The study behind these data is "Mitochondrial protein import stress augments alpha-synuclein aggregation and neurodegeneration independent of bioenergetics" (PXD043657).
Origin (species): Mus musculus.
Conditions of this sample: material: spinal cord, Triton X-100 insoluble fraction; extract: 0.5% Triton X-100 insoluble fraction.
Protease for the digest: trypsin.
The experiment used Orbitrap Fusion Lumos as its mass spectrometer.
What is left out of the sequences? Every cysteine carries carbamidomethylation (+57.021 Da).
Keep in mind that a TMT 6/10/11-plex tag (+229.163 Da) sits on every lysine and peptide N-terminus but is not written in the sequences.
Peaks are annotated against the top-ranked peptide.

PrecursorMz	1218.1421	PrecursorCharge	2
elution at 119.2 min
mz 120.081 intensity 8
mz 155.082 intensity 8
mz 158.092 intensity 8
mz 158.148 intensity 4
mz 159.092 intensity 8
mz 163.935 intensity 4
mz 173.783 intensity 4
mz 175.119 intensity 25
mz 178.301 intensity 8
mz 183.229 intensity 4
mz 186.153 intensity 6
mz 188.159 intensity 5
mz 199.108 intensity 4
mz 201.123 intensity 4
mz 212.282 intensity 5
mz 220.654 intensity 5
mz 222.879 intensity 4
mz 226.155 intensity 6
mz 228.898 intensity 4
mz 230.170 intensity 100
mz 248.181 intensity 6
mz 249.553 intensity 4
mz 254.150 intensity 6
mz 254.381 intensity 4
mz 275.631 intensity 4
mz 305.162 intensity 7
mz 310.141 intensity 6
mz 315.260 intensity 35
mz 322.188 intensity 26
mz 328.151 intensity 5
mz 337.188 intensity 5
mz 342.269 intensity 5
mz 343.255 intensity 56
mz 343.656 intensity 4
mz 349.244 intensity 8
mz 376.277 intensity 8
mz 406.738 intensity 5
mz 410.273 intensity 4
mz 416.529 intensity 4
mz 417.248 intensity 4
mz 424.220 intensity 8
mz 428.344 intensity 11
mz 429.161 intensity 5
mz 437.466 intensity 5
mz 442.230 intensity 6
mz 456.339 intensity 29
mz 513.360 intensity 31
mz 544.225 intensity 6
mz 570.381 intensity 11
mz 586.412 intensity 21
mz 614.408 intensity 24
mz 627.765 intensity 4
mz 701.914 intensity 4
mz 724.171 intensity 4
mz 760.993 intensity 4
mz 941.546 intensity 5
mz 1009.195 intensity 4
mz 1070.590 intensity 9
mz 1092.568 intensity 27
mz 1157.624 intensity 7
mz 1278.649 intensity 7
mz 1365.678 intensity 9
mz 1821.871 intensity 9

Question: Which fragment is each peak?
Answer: 175.119 -> y1, 322.188 -> y2, 1092.568 -> y10, 1278.649 -> y11, 1365.678 -> y12, 1821.871 -> y16, 343.255 -> b1, 456.339 -> b2, 513.360 -> b3, 614.408 -> b4, 941.546 -> b7, 1070.590 -> b8, 1157.624 -> b9, 158.092 -> y1-17, 305.162 -> y2-17, 315.260 -> a1, 428.344 -> a2, 586.412 -> a4, 155.082 -> int. PG, 199.108 -> int. TP, 201.123 -> int. VT, 254.150 -> int. PGV, 310.141 -> int. PTE-18, 328.151 -> int. PTE, 442.230 -> int. PGVTS, 544.225 -> int. PTEES, 120.081 -> imm. F, 159.092 -> imm. W, 230.170 -> intact tag

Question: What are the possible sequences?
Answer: {"LLGTPTEESWPGVTSISEFR": "very strong, 99%"}

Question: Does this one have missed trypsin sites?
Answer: No.